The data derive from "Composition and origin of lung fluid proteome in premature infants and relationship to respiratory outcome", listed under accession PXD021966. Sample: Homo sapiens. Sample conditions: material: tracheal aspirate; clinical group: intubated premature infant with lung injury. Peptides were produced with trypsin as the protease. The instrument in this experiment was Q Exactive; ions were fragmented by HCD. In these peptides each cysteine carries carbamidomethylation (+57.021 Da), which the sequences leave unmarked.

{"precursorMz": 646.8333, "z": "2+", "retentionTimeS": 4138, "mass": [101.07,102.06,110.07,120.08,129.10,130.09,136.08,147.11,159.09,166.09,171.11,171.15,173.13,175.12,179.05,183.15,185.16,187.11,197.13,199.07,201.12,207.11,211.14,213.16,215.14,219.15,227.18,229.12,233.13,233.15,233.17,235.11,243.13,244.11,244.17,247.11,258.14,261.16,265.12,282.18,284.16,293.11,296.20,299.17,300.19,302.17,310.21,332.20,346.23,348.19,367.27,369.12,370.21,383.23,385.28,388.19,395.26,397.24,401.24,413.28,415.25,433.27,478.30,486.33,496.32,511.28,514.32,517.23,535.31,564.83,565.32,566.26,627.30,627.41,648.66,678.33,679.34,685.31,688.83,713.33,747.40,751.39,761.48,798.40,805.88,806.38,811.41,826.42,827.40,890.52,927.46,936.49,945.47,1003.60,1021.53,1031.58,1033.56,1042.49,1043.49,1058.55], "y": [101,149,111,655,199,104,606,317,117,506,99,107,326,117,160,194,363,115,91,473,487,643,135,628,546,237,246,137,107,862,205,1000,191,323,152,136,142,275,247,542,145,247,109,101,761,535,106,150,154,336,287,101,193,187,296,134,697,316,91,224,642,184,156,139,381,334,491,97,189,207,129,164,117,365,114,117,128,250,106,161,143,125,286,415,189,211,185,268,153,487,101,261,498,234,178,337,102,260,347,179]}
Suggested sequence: AYIFIDEAHIT
Estimated confidence: firm, 99%
Formula: C61H89N13O18 | Calculated mass: 1291.6449 Da | Share of listed intensity explained: 25% | Source protein: Alpha-2-macroglobulin (A2M, P01023) | Observed mass: 1291.652 Da | Cleavage: one end was not made by the enzyme
Assignments: 102.06 -> y1-H2O, 110.07 -> imm. H, 120.08 -> imm. F, 136.08 -> imm. Y, 207.11 -> a2, 215.14 -> y2-H2O, 233.15 -> y2, 235.11 -> b2, 348.19 -> b3, 370.21 -> y3, 685.31 -> y6, 798.40 -> y7, 927.46 -> y8-H2O, 945.47 -> y8, 1042.49 -> b9-H2O, 1058.55 -> y9